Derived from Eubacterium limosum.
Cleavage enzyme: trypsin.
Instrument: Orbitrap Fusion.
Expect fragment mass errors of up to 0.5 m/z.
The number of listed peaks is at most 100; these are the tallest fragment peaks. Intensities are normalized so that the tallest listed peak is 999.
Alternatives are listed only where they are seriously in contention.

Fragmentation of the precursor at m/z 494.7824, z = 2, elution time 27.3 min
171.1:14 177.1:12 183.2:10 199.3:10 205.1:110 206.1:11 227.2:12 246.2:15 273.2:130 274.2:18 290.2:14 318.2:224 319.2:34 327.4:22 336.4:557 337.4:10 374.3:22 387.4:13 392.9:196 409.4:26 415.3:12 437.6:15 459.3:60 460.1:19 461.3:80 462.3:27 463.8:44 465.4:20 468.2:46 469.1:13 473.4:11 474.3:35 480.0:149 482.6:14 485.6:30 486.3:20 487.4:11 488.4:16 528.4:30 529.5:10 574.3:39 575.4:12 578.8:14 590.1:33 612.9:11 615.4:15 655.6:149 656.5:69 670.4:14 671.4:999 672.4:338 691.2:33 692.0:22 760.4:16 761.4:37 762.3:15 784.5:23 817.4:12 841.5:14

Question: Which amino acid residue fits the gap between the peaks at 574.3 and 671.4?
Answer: Measured gap 97.1 versus residue mass 97.1: a match to proline (P).

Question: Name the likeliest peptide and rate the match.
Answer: FGLPLSQAR
Estimated confidence: almost certain, 99%

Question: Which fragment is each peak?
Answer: 374.3 [y3] | 461.3 [y4] | 574.3 [y5] | 671.4 [y6] | 336.4 [y6 2+] | 784.5 [y7] | 392.9 [y7 2+] | 205.1 [b2] | 318.2 [b3] | 528.4 [b5] | 462.3 [y4 iso1] | 529.5 [b5 iso1] | 575.4 [y5 iso1] | 672.4 [y6 iso1]

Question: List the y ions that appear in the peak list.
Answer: y3, y4, y5, y6 and y7.